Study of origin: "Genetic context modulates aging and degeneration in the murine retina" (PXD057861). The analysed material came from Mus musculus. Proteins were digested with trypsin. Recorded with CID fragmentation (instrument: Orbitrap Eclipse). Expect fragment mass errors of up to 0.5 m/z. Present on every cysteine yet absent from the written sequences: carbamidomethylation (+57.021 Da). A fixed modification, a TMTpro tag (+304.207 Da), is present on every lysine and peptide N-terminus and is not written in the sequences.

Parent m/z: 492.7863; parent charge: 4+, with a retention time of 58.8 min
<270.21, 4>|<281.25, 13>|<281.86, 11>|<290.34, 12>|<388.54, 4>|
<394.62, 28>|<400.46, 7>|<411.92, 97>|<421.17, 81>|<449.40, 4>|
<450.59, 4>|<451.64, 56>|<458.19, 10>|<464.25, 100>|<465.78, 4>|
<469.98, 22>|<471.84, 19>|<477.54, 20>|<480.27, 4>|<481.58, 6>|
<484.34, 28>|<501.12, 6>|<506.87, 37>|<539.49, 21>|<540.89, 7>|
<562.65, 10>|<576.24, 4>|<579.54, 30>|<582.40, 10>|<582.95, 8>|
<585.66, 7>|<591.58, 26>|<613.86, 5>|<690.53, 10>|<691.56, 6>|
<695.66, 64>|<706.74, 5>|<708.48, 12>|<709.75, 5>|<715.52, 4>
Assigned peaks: 695.66 is b10++; 451.64 is y1; 579.54 is y2; 484.34 is b6++; 539.49 is b2; 708.48 is y3; 290.34 is y2++; 690.53 is y3-H2O; 582.40 is b8++; 400.46 is b4++; 585.66 is y8++; 540.89 is b7++; 715.52 is y10++
Candidates: {"PHPYPALT[Dehydrated]PEQK": "more likely than not, 75%", "PHPYPALTPE[Dehydrated]QK": "less likely, 15%"}
Too few site-determining ions to place the modification firmly.
Protein: Fructose-bisphosphate aldolase A (Aldoa, P05064)